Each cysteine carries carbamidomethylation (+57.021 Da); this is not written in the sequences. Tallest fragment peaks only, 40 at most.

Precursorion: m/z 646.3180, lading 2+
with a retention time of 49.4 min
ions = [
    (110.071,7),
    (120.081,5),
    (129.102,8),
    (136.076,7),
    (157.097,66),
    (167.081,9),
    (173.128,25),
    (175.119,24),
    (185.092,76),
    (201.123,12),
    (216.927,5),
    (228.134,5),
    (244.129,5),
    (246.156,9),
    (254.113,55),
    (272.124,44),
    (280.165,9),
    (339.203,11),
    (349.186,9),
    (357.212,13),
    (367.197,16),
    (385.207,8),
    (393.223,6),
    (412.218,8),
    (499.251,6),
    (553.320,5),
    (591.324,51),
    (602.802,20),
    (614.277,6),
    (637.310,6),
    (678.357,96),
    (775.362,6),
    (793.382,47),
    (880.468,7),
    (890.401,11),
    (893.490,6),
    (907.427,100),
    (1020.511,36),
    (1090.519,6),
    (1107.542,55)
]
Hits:
- SPSLNDSPTFAR (99%)
Modified residues: none | Calculated monoisotopic mass: 1290.6204 Da | Precursor mass error: +0.8 ppm | Matched intensity: 91% | Bonds covered: 10 of 11 | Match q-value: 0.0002 | Protein: Ferrochelatase (A0A0F7SFW2) | Location: 337-348 | Protein's organism: Phaffia rhodozyma | Neutral mass: 1290.621 Da | Order not shown by the fragments: P8-T9
Peak assignments:
120.08  imm(F)
157.10  a2
167.08  b2-H2O
173.13  SL-CO internal
175.12  y1
185.09  b2
201.12  SL internal
228.13  LN internal
244.13  a3
246.16  y2
254.11  b3-H2O
272.12  b3
357.21  a4
367.20  b4-H2O
385.21  b4
393.22  y3
412.22  PSLN internal
499.25  b5
591.32  y5
602.80  y11^2
614.28  b6
637.31  precursor-H2O^2
678.36  y6
793.38  y7
890.40  y8-NH3
907.43  y8
1020.51  y9
1090.52  y10-NH3
1107.54  y10

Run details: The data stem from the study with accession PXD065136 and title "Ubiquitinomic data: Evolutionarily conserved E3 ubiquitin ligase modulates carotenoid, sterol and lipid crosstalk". Sample from Phaffia rhodozyma. Experimental condition: strain: CBS 6938; material: cells; time: 12 h culture; extract: K-ε-GG ubiquitin remnant peptide enrichment. The peptides result from digestion with trypsin. Acquired on Q Exactive HF-X with HCD.